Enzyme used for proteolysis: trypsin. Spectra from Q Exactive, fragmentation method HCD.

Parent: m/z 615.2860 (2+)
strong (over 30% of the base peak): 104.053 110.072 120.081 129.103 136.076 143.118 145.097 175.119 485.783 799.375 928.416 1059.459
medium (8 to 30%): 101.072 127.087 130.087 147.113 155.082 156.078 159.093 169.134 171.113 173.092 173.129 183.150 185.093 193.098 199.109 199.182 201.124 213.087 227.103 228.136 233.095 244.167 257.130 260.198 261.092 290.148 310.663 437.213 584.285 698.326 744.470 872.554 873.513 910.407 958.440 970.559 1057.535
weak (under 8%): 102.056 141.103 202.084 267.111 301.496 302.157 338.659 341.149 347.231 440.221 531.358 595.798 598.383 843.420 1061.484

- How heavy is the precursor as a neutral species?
  Computed: 1228.557 Da. Method: (m/z − 1.00728) × 2.

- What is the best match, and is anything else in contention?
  {"GLMETNFFDR": "firm, 99%"}

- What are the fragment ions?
  102.056 → imm E
104.053 → imm M
120.081 → imm F
143.118 → a2
171.113 → b2
175.119 → y1
233.095 → internal-ME-CO
261.092 → internal-ME
290.148 → y2
302.157 → b3
437.213 → y3
584.285 → y4
698.326 → y5
799.375 → y6
910.407 → y7-H2O
928.416 → y7
1059.459 → y8

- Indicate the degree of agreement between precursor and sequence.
  Theory gives m/z 615.2846; the error is then +2.3 ppm.